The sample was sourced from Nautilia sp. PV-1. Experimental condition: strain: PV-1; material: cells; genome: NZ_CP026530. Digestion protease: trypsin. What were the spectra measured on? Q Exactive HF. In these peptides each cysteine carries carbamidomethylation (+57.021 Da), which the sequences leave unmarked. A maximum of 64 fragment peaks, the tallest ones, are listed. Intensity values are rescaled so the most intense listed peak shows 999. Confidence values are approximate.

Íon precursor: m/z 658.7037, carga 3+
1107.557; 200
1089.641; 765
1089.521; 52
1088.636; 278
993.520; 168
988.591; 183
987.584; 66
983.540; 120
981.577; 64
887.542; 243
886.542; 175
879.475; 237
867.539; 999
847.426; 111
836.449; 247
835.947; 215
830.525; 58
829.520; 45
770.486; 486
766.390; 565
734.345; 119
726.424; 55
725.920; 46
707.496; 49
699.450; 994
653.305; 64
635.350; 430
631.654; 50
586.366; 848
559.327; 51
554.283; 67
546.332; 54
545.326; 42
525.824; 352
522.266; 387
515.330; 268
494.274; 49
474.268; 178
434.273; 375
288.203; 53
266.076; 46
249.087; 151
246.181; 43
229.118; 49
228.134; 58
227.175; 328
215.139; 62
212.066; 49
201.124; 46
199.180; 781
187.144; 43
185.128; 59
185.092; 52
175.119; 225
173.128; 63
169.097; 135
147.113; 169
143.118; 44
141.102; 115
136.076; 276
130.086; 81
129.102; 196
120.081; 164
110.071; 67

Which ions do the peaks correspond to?
175.119: y1 +R
288.203: y2 +I
515.330: y4 +NL
586.366: y5 +A
699.450: y6 +I
770.486: y7 +A
867.539: y8 +P
434.273: y8^2+
981.577: y9 +N
185.128: b2 +IA
522.266: b5 +AHE
635.350: b6 +I
766.390: b7 +M
879.475: b8 +I
993.520: b9 +N
1107.557: b10 +N
554.283: b10^2+
494.274: a5
141.102: internal PA-CO
169.097: internal PA
199.180: internal LI-CO
227.175: internal LI
228.134: internal IN
110.071: Imm-H

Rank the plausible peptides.
IAAHEIMINNPAIANLIR
Conf.: 99%

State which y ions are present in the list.
y1, y2, y4, y5, y6, y7, y8 and y9.

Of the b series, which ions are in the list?
b2, b5, b6, b7, b8, b9 and b10.

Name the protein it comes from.
Twitching motility protein (NAMH_1143, B9LA81, Nautilia profundicola), residues 281 to 298.